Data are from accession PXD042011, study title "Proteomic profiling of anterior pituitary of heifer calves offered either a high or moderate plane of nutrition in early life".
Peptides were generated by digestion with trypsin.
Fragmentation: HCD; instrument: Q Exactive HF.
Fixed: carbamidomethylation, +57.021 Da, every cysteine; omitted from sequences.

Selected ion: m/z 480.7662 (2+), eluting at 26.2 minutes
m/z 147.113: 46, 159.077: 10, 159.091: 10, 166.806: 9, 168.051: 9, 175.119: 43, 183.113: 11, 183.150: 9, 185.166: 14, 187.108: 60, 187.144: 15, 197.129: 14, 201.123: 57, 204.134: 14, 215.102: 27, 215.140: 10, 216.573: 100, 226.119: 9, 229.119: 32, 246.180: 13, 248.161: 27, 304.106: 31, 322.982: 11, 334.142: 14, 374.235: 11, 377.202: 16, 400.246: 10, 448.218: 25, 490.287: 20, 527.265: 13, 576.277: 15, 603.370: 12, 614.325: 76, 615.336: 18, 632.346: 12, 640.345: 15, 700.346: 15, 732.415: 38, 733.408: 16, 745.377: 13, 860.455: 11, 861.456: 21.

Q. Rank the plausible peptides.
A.
1. VEELIETK: 0.99

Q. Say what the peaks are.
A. {"201.123": "a2", "147.113": "y1", "732.415": "y6", "229.119": "b2", "248.161": "y2", "861.456": "y7", "490.287": "y4", "377.202": "y3", "603.370": "y5"}

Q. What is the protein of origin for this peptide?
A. Glomulin, FKBP associated protein (GLMN, E1BA27), residues 575 to 582.

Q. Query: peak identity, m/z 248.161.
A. That peak, m/z 248.161, is y2: the last 2 residues (TK), charge 1+.